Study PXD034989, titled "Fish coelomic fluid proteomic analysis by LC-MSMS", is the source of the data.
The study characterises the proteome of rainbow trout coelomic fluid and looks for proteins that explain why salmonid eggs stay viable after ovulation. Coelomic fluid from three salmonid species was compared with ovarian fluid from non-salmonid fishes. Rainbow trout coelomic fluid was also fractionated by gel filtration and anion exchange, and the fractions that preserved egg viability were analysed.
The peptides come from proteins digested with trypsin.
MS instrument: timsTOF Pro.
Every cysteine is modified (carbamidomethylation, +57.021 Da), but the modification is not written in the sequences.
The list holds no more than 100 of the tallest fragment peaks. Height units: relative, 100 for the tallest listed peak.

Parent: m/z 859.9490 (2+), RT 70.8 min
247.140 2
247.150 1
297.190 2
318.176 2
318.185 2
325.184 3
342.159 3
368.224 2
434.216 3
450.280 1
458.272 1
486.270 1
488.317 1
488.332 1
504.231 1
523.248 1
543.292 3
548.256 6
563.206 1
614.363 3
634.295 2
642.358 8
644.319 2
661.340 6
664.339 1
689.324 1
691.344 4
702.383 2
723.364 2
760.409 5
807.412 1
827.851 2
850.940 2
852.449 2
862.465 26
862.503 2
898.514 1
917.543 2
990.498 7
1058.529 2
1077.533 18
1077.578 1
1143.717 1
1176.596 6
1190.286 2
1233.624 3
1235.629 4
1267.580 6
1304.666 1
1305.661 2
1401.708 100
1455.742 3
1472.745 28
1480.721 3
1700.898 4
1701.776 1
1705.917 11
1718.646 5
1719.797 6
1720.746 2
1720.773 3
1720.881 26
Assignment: VFAPAGVSETVLNVCR
Probability correct: 99%
Elemental formula: C75H123N21O23S; Error: +0.8 ppm; Intensity explained: 59%; Bonds covered: 11 of 15; Observed mass: 1717.883 Da; Residues whose order the peaks leave open: V1-F2, E9-T10, V14-R16
Marked peaks: {"434.216": "y3+", "548.256": "y4+", "661.340": "y5+", "760.409": "y6+", "990.498": "y8+", "1077.533": "y9+", "1176.596": "y10+", "1233.624": "y11+", "1304.666": "y12+", "1401.708": "y13+", "1472.745": "y14+", "247.140": "b2+", "318.185": "b3+", "486.270": "b5+", "543.292": "b6+", "642.358": "b7+", "644.319": "y5-NH3+", "458.272": "a5+", "614.363": "a7+", "850.940": "prec-H2O++", "325.184": "internal-PAGV", "1305.661": "y12+ iso1"}